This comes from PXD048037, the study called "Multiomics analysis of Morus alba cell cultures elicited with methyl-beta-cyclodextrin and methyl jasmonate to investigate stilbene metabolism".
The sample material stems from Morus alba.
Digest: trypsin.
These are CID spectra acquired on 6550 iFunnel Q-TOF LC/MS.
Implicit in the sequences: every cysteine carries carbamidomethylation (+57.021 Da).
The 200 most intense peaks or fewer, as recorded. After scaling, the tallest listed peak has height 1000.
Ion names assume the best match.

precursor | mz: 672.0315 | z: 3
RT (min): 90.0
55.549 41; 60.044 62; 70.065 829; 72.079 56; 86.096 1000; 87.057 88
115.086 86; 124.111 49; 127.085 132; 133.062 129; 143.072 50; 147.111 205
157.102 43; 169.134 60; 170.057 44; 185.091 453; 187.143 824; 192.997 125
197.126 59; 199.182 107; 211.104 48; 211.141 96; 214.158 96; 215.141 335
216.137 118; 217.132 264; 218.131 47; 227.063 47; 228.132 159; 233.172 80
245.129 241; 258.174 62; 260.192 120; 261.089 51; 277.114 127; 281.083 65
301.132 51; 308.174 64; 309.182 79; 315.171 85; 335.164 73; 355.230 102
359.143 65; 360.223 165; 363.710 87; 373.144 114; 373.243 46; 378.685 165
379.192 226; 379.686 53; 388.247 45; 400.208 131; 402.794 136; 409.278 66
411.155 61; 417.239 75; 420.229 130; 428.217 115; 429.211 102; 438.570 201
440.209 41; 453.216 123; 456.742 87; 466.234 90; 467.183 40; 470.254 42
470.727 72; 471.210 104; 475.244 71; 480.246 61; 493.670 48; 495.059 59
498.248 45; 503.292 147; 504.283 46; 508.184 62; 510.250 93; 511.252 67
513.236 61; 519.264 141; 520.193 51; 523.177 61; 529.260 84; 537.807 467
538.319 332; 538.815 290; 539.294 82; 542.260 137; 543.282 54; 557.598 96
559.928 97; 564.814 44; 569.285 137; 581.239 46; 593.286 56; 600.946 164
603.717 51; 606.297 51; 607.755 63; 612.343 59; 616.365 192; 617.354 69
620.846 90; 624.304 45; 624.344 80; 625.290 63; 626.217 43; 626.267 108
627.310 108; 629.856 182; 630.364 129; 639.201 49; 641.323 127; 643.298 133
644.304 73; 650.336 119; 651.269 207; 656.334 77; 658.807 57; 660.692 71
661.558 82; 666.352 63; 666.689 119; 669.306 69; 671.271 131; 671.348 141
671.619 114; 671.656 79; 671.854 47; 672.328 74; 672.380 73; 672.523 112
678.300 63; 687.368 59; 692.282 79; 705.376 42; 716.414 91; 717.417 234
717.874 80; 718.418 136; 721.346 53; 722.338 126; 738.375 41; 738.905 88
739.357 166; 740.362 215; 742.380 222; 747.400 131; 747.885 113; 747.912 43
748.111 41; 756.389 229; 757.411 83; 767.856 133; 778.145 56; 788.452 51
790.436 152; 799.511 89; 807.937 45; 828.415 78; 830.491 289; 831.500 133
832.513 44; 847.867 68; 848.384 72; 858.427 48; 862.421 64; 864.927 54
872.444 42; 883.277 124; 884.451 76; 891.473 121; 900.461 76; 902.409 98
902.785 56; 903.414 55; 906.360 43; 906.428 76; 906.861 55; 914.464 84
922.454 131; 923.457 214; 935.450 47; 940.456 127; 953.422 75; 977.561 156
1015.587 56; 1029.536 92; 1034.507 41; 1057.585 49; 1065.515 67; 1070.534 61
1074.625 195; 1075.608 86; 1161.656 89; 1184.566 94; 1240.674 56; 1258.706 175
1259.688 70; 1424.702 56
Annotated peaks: 147.111 y1, 260.192 y2, 388.247 y3, 503.292 y4, 616.365 y5, 717.417 y6, 830.491 y7, 977.561 y8, 1074.625 y9, 537.807 y9 2+, 1161.656 y10, 1258.706 y11, 629.856 y11 2+, 807.937 y14 2+, 900.461 y16 2+, 215.141 b2, 529.260 b5, 643.298 b6, 756.389 b7, 940.456 b9, 1057.585 y9-NH3, 1240.674 y11-H2O, 620.846 y11-H2O 2+, 891.473 y16-H2O 2+, 197.126 b2-H2O, 625.290 b6-H2O, 626.267 b6-NH3, 738.375 b7-H2O, 739.357 b7-NH3, 922.454 b9-H2O, 923.457 b9-NH3, 187.143 a2, 666.352 parent-NH3 3+, 185.091 int PS, 217.132 int PF-CO, 228.132 int NL, 245.129 int PF, 429.211 int PSPF, 687.368 int PFLTLD, 60.044 Imm-S, 70.065 Imm-P, 86.096 Imm-L/I, 644.304 b6 iso1, 666.689 parent-NH3 3+ iso1, 718.418 y6 iso1, 831.500 y7 iso1
Sequence: TLANENLPSPFLTLDQLK
Confidence: almost certain
Formula: C91H148N22O29
Calculated monoisotopic mass: 2013.0783 Da
Error: -2.8 ppm
Explained intensity: 41%
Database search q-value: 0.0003
Precursor neutral mass: 2013.073 Da
Residues the ladder does not order: T1-L2, A3-N4